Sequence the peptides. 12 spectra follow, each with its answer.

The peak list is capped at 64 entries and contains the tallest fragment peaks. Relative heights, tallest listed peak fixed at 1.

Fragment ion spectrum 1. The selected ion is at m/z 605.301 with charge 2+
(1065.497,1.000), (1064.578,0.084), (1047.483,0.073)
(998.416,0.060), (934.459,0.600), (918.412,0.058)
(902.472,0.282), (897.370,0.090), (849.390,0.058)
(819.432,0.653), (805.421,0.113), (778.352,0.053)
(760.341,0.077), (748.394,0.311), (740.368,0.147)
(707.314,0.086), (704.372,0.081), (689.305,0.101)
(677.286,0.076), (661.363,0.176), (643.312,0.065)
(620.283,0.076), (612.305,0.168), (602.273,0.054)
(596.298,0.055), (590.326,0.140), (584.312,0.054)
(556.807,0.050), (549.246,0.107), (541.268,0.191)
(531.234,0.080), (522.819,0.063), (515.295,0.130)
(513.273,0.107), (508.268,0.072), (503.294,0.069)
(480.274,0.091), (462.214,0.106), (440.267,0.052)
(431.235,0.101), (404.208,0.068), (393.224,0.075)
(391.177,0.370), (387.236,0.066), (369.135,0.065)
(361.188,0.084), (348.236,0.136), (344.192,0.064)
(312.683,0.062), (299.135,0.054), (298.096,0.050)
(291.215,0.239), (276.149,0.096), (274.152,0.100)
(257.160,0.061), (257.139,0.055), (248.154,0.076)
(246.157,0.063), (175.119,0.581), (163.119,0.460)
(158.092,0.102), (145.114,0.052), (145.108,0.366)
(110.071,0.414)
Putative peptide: (itraq4)-MDASASAASVR
Certainty: firm, 99%
Modifications: an iTRAQ 4-plex tag on the N-terminus
Bonds covered: 9 of 10
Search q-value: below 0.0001
Taxon: Mus musculus
Ions assigned: {"145.108": "cleaved tag", "158.092": "y1-NH3", "175.119": "y1", "248.154": "a1", "257.160": "y2-NH3", "276.149": "b1", "344.192": "y3-NH3", "391.177": "b2", "462.214": "b3", "503.294": "y5", "531.234": "b4-H2O", "549.246": "b4", "590.326": "y6", "596.298": "parent-H2O^2", "602.273": "b5-H2O", "620.283": "b5", "661.363": "y7", "689.305": "b6-H2O", "707.314": "b6", "748.394": "y8", "760.341": "b7-H2O", "778.352": "b7", "819.432": "y9", "849.390": "b8", "918.412": "b9-H2O", "934.459": "y10"}

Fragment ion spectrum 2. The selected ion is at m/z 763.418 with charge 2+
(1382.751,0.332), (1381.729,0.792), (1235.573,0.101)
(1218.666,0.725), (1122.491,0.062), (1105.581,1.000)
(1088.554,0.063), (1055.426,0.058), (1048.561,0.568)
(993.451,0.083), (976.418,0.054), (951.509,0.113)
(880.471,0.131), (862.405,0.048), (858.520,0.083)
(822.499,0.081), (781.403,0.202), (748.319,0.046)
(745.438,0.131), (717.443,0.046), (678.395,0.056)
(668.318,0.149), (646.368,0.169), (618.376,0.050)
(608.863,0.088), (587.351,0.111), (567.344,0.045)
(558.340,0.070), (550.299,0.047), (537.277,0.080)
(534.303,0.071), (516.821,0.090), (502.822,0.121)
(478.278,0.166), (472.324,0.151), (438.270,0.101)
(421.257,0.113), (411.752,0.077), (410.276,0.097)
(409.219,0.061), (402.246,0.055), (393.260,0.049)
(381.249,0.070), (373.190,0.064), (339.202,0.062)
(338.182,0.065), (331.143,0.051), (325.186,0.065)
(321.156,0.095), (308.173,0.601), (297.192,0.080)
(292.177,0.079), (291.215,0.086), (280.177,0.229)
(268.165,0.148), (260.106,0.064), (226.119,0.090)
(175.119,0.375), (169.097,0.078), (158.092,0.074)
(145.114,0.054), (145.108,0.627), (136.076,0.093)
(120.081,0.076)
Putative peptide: (itraq4)-YLGPAVLMQAYR
Certainty: firm, 99%
Modifications: an iTRAQ 4-plex tag on the N-terminus
Bonds covered: 11 of 11
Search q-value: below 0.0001
Taxon: Mus musculus
Ions assigned: {"136.076": "imm Y", "145.108": "cleaved tag", "158.092": "y1-NH3", "169.097": "internal PA", "175.119": "y1", "226.119": "internal GPA", "260.106": "internal MQ", "268.165": "internal LGP", "280.177": "a1", "308.173": "b1", "321.156": "y2-NH3", "325.186": "internal GPAV", "331.143": "internal MQA", "338.182": "y2", "339.202": "internal LGPA", "373.190": "internal LMQ", "381.249": "internal PAVL", "393.260": "a2", "409.219": "y3", "421.257": "b2", "478.278": "b3", "537.277": "y4", "618.376": "a5", "646.368": "b5", "668.318": "y5", "717.443": "a6", "745.438": "b6", "781.403": "y6", "858.520": "b7", "880.471": "y7", "951.509": "y8", "1048.561": "y9", "1088.554": "y10-NH3", "1105.581": "y10", "1218.666": "y11"}

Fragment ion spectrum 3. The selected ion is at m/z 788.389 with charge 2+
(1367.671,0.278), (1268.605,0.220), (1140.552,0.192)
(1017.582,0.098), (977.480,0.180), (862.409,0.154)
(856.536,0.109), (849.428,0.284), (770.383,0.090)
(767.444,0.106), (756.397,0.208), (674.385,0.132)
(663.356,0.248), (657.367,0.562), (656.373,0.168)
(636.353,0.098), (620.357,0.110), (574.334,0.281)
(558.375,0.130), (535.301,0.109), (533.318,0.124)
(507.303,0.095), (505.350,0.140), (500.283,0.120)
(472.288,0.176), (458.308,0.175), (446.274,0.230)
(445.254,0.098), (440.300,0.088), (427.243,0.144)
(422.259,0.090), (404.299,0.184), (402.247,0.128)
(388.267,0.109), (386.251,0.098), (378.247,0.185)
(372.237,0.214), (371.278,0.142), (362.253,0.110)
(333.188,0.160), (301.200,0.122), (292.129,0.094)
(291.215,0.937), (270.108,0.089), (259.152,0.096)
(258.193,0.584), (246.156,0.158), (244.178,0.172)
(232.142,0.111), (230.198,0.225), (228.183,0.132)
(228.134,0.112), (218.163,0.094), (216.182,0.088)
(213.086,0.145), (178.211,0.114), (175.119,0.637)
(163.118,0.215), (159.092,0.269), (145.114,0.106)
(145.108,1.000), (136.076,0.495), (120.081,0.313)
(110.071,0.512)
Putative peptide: (itraq4)-VQYQWYLM(ox)ER
Certainty: firm, 99%
Modifications: an iTRAQ 4-plex tag on the N-terminus and oxidation on M8
Bonds covered: 5 of 9
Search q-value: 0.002
Taxon: Mus musculus
Ions assigned: {"136.076": "imm Y", "145.108": "cleaved tag", "159.092": "imm W", "175.119": "y1", "216.182": "a1", "244.178": "b1", "372.237": "b2", "500.283": "y4-CH4SO", "507.303": "a3", "535.301": "b3", "663.356": "b4", "756.397": "parent-CH4SO^2", "849.428": "y6-CH4SO", "977.480": "y7-CH4SO", "1140.552": "y8-CH4SO", "1268.605": "y9-CH4SO"}

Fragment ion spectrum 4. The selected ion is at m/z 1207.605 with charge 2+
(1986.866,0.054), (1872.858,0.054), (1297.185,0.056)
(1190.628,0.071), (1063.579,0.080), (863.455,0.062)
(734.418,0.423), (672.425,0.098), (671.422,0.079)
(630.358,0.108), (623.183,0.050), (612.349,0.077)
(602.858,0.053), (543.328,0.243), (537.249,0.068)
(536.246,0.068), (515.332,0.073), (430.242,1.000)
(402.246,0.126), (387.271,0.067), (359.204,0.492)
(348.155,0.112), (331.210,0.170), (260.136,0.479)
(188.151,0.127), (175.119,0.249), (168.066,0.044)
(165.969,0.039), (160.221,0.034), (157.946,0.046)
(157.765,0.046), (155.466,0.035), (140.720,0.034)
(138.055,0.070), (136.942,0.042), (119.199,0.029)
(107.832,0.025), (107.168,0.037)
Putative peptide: (itraq4)-DVALSSGSAC(cam)TSASLEPSYVLR
Certainty: good, 90%
Modifications: an iTRAQ 4-plex tag on the N-terminus and carbamidomethylation on C10
Bonds covered: 10 of 21
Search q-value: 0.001
Ions assigned: {"175.119": "y1", "260.136": "b1", "331.210": "a2", "348.155": "internal PSY", "359.204": "b2", "387.271": "y3", "402.246": "a3", "430.242": "b3", "515.332": "a4", "543.328": "b4", "612.349": "b5-H2O", "630.358": "b5", "734.418": "y6", "863.455": "y7", "1063.579": "y9"}

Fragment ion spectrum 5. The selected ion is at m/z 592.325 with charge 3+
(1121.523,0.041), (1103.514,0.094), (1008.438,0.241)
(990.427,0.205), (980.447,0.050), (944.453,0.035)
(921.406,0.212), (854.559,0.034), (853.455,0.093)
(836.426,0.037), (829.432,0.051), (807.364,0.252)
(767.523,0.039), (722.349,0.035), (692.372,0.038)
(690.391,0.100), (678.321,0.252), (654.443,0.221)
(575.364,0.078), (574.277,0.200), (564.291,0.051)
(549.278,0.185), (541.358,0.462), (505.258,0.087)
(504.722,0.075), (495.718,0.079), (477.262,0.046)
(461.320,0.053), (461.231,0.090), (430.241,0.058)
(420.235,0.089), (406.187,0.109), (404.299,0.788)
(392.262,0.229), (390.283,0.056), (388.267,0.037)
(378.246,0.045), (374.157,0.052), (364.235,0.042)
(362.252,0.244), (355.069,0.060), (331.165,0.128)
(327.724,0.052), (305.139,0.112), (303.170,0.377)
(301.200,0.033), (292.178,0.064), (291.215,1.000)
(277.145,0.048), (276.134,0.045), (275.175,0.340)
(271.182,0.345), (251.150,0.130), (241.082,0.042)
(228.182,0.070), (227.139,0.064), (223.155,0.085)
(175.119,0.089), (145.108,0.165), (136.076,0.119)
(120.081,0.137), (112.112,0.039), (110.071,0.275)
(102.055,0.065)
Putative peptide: (itraq4)-FQEEENSLLHLK(itraq4)
Certainty: firm, 99%
Modifications: an iTRAQ 4-plex tag on the N-terminus and an iTRAQ 4-plex tag on K12
Bonds covered: 11 of 11
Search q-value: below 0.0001
Taxon: Mus musculus
Ions assigned: {"102.055": "imm E", "110.071": "imm H", "120.081": "imm F", "145.108": "cleaved tag", "223.155": "internal LH-CO", "251.150": "internal LH", "271.182": "y3^2", "291.215": "y1", "292.178": "b1", "327.724": "y4^2", "364.235": "internal LLH", "404.299": "y2", "420.235": "b2", "541.358": "y3", "549.278": "b3", "654.443": "y4", "678.321": "b4", "767.523": "y5", "807.364": "b5", "854.559": "y6", "921.406": "b6", "980.447": "a7", "990.427": "b7-H2O", "1008.438": "b7", "1103.514": "b8-H2O", "1121.523": "b8"}

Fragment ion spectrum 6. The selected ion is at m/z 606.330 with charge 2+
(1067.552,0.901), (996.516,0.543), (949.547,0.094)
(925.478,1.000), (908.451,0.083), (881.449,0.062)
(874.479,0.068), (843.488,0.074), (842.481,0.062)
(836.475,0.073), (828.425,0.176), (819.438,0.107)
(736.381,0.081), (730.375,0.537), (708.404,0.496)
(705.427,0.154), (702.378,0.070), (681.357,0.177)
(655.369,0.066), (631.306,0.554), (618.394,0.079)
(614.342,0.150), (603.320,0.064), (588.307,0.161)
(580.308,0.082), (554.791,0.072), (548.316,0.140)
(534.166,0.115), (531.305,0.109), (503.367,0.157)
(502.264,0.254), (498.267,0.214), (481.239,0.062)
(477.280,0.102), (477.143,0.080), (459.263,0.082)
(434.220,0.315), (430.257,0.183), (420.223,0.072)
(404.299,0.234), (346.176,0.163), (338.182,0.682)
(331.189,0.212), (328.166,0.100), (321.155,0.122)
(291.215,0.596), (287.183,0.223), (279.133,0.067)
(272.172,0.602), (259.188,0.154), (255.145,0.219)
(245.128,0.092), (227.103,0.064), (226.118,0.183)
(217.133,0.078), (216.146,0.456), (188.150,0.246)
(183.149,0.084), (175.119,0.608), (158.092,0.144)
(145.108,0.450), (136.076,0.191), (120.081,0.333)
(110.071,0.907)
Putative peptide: (itraq4)-AAPFTLEYR
Certainty: firm, 99%
Modifications: an iTRAQ 4-plex tag on the N-terminus
Bonds covered: 7 of 8
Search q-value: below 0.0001
Taxon: Mus musculus
Ions assigned: {"120.081": "imm F", "136.076": "imm Y", "145.108": "cleaved tag", "158.092": "y1-NH3", "175.119": "y1", "188.150": "a1", "216.146": "b1", "259.188": "a2", "287.183": "b2", "321.155": "y2-NH3", "328.166": "internal PFT-H2O", "338.182": "y2", "346.176": "internal PFT", "459.263": "internal PFTL", "531.305": "b4", "580.308": "y4", "588.307": "internal PFTLE", "614.342": "b5-H2O", "681.357": "y5", "828.425": "y6", "874.479": "b7", "908.451": "y7-NH3", "925.478": "y7", "996.516": "y8"}

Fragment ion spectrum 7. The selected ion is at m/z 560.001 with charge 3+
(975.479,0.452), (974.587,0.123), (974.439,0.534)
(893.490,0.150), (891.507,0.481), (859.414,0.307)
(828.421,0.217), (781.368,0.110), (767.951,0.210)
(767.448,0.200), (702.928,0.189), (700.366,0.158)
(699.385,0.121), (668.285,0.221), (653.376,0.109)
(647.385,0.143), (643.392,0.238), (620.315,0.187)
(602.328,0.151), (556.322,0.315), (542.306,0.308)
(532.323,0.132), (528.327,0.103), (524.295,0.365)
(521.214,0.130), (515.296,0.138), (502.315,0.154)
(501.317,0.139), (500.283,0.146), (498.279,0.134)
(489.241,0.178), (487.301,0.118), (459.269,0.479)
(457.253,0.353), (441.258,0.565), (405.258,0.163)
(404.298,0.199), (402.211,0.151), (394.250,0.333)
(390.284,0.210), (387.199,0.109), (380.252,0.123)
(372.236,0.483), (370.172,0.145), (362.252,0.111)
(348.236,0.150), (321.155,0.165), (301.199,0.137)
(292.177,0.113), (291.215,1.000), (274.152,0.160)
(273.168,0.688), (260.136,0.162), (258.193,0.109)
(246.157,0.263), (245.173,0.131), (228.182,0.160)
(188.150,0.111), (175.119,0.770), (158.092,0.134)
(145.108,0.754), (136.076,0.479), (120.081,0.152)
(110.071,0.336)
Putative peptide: (itraq4)-EAGLK(itraq4)PFEQVK(itraq4)
Certainty: firm, 99%
Modifications: an iTRAQ 4-plex tag on the N-terminus, an iTRAQ 4-plex tag on K5 and an iTRAQ 4-plex tag on K11
Bonds covered: 7 of 10
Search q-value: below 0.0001
Taxon: Mus musculus
Ions assigned: {"120.081": "imm F", "145.108": "cleaved tag", "246.157": "a1", "274.152": "b1", "291.215": "y1", "390.284": "y2", "394.250": "b5^2", "402.211": "b3", "487.301": "a4", "501.317": "y3-NH3", "515.296": "b4", "647.385": "y4", "702.928": "y10^2", "891.507": "y6"}

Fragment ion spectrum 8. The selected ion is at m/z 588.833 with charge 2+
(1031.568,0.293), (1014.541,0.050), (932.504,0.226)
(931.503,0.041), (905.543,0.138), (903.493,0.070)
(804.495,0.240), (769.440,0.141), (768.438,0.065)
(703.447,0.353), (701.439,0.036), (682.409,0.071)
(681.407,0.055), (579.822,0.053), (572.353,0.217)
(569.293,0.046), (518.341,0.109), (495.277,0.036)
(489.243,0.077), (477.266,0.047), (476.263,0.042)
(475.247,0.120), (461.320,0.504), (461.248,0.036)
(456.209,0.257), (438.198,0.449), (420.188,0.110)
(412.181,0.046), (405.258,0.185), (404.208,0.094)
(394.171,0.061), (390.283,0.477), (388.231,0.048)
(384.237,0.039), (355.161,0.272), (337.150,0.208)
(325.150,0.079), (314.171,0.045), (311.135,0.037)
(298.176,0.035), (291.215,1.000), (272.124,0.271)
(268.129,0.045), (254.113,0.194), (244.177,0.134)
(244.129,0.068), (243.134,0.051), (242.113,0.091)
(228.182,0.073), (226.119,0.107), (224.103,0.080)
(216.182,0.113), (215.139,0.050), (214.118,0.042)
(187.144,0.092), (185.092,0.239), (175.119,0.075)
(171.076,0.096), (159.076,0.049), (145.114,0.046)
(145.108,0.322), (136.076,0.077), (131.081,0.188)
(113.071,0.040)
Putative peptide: (ac)-AGTTTIEAVK(itraq4)
Certainty: firm, 99%
Modifications: acetylation on the N-terminus and an iTRAQ 4-plex tag on K10
Bonds covered: 7 of 9
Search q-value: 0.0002
Ions assigned: {"131.081": "internal GT-CO", "145.108": "cleaved tag", "159.076": "internal GT", "171.076": "b2", "187.144": "internal TI-CO", "215.139": "internal TI", "243.134": "internal IE", "244.129": "a3", "254.113": "b3-H2O", "272.124": "b3", "291.215": "y1", "314.171": "internal IEA", "355.161": "b4-H2O", "390.283": "y2", "456.209": "b5-H2O", "461.320": "y3", "569.293": "b6-H2O", "572.353": "y4-H2O", "579.822": "parent-H2O^2", "703.447": "y5", "804.495": "y6", "905.543": "y7"}

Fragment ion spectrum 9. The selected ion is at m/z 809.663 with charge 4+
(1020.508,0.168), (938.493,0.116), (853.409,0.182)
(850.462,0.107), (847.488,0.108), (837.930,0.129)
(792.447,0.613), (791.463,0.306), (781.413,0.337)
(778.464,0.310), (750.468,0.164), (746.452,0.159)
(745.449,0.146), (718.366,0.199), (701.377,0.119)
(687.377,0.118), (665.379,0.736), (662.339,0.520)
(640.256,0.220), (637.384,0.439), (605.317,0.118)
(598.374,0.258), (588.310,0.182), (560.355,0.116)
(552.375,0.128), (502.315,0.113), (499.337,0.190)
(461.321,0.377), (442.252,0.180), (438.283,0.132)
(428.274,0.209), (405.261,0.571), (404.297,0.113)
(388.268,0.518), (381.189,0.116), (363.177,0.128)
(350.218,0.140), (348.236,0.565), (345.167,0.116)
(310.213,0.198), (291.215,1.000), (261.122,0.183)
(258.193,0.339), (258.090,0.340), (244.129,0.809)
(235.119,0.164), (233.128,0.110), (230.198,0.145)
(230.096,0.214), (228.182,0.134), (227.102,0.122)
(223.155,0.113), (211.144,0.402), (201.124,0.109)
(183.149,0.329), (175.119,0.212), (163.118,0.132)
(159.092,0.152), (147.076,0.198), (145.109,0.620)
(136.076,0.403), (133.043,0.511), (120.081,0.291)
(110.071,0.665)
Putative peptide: (itraq4)-LFPYLC(cam)PC(cam)LNDGGENK(itraq4)EPLHIVHPQ
Certainty: good, 90%
Modifications: an iTRAQ 4-plex tag on the N-terminus, carbamidomethylation on C6, carbamidomethylation on C8 and an iTRAQ 4-plex tag on K16
Bonds covered: 10 of 24
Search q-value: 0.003
Taxon: Mus musculus
Ions assigned: {"110.071": "imm H", "120.081": "imm F", "133.043": "imm C(cam)", "136.076": "imm Y", "145.109": "cleaved tag", "147.076": "y1", "227.102": "y2-NH3", "230.198": "a1", "244.129": "y2", "258.193": "b1", "350.218": "internal HIV", "363.177": "y3-H2O", "381.189": "y3", "405.261": "b2", "502.315": "b3", "560.355": "internal PLHIV", "605.317": "y15^3", "637.384": "a4", "665.379": "b4", "750.468": "a5", "778.464": "b5", "938.493": "b6"}

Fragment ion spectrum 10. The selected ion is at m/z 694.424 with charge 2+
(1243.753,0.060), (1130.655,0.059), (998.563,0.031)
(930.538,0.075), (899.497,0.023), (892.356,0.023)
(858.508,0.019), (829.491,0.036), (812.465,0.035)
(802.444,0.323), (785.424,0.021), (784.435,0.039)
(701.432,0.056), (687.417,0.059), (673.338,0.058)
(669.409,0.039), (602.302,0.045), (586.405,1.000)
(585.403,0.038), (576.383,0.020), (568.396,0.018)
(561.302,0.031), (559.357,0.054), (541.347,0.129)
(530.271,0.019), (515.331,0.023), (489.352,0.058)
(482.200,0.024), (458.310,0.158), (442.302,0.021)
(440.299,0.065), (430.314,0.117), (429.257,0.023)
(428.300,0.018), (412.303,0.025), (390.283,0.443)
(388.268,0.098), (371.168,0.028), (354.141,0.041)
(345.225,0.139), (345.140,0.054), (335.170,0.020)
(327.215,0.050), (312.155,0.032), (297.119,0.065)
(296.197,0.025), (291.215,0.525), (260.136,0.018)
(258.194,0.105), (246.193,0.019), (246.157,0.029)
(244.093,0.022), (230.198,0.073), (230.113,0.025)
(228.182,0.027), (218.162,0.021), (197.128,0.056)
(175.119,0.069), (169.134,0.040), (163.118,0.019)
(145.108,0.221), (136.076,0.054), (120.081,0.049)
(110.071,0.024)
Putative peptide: (itraq4)-LSLTQDPVVK(itraq4)
Certainty: firm, 99%
Modifications: an iTRAQ 4-plex tag on the N-terminus and an iTRAQ 4-plex tag on K10
Bonds covered: 9 of 9
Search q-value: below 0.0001
Taxon: Mus musculus
Ions assigned: {"145.108": "cleaved tag", "169.134": "internal PV-CO", "197.128": "internal PV", "230.113": "internal TQ", "230.198": "a1", "244.093": "internal QD", "258.194": "b1", "291.215": "y1", "296.197": "internal PVV", "312.155": "internal DPV", "327.215": "b2-H2O", "345.140": "internal TQD", "345.225": "b2", "390.283": "y2", "430.314": "a3", "440.299": "b3-H2O", "458.310": "b3", "489.352": "y3", "541.347": "b4-H2O", "559.357": "b4", "568.396": "y4-H2O", "586.405": "y4", "669.409": "b5-H2O", "687.417": "b5", "701.432": "y5", "784.435": "b6-H2O", "785.424": "b6-NH3", "802.444": "b6", "812.465": "y6-NH3", "829.491": "y6", "899.497": "b7", "930.538": "y7", "998.563": "b8", "1130.655": "y9"}

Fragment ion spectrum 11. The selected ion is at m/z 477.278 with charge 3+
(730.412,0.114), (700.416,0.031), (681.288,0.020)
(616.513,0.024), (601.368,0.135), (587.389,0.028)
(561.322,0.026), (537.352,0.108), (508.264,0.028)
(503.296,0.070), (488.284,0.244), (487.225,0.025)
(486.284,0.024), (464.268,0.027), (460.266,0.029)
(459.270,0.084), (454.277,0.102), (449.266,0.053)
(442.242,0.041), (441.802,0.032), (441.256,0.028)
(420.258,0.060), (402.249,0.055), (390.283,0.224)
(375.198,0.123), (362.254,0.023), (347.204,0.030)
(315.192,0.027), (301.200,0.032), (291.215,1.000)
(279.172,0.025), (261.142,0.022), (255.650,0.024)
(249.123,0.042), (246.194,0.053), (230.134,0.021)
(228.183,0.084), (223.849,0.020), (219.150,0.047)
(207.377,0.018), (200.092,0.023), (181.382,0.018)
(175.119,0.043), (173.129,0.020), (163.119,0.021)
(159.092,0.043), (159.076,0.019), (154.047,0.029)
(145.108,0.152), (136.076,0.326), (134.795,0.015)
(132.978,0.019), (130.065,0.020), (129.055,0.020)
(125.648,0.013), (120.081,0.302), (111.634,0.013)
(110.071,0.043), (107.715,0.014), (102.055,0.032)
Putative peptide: (itraq4)-TELLEYFVK(itraq4)
Certainty: firm, 99%
Modifications: an iTRAQ 4-plex tag on the N-terminus and an iTRAQ 4-plex tag on K9
Bonds covered: 7 of 8
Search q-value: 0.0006
Taxon: Mus musculus
Ions assigned: {"102.055": "imm E", "120.081": "imm F", "136.076": "imm Y", "145.108": "cleaved tag", "291.215": "y1", "347.204": "a2", "375.198": "b2", "390.283": "y2", "488.284": "b3", "537.352": "y3", "601.368": "b4", "700.416": "y4", "730.412": "b5"}

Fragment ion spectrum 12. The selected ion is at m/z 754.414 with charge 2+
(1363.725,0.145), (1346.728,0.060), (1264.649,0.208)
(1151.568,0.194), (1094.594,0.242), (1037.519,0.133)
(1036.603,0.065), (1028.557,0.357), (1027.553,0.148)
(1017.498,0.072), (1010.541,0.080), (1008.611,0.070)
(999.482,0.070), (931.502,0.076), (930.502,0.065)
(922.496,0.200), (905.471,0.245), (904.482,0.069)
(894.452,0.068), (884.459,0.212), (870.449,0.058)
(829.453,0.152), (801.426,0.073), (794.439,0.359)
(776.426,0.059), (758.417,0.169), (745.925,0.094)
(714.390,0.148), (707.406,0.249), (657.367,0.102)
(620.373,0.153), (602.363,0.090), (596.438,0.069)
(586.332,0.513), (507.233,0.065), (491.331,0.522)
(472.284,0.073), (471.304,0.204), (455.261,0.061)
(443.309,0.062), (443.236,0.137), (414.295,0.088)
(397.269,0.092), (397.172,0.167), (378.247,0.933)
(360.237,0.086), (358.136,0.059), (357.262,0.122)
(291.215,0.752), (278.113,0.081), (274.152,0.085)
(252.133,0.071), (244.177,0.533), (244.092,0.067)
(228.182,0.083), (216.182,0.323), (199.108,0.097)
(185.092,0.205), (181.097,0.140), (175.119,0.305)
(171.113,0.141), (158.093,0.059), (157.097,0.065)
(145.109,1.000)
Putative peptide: (itraq4)-VLNDQSSELSK(itraq4)
Certainty: firm, 99%
Modifications: an iTRAQ 4-plex tag on the N-terminus and an iTRAQ 4-plex tag on K11
Bonds covered: 10 of 10
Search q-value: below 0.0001
Taxon: Mus musculus
Ions assigned: {"145.109": "cleaved tag", "216.182": "a1", "244.092": "internal DQ", "244.177": "b1", "291.215": "y1", "357.262": "b2", "358.136": "internal NDQ", "360.237": "y2-H2O", "378.247": "y2", "443.309": "a3", "471.304": "b3", "491.331": "y3", "586.332": "b4", "602.363": "y4-H2O", "620.373": "y4", "707.406": "y5", "714.390": "b5", "776.426": "y6-H2O", "794.439": "y6", "801.426": "b6", "870.449": "b7-H2O", "904.482": "y7-H2O", "905.471": "y7-NH3", "922.496": "y7", "999.482": "b8-H2O", "1017.498": "b8", "1037.519": "y8", "1151.568": "y9", "1264.649": "y10"}

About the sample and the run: The sample comes from Mus musculus. Recorded for this sample: material: sperm; itraq mix: Cmtm4 knockout and wild type. The sample was digested using trypsin. Measurements were performed with Q Exactive as the instrument.